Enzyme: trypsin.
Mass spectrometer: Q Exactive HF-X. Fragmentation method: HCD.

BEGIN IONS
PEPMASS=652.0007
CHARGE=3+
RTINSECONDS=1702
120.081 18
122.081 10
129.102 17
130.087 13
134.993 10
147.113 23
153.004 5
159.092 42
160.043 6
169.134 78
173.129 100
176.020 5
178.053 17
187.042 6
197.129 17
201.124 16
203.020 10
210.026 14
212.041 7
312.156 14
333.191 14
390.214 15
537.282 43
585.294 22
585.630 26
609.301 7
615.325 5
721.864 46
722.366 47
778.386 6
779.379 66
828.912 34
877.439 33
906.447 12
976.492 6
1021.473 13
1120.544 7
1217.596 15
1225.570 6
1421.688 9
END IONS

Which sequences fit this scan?
SLPVDFRYPNLDFGWK 99%

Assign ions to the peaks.
147.113 (y1 +K), 333.191 (y2 +W), 390.214 (y3 +G), 537.282 (y4 +F), 976.492 (y8), 721.864 (y11^2 +FRY), 779.379 (y12^2 +D), 828.912 (y13^2 +V), 877.439 (y14^2 +P), 585.294 (y14^3), 201.124 (b2 +SL), 129.102 (y1-18), 130.087 (y1-17), 173.129 (a2), 169.134 (internal-PV-28), 197.129 (internal-PV), 312.156 (internal-PVD), 615.325 (internal-PVDFR), 778.386 (internal-PVDFRY), 120.081 (immonium F), 159.092 (immonium W), 585.630 (y14^3+i), 722.366 (y11^2+i)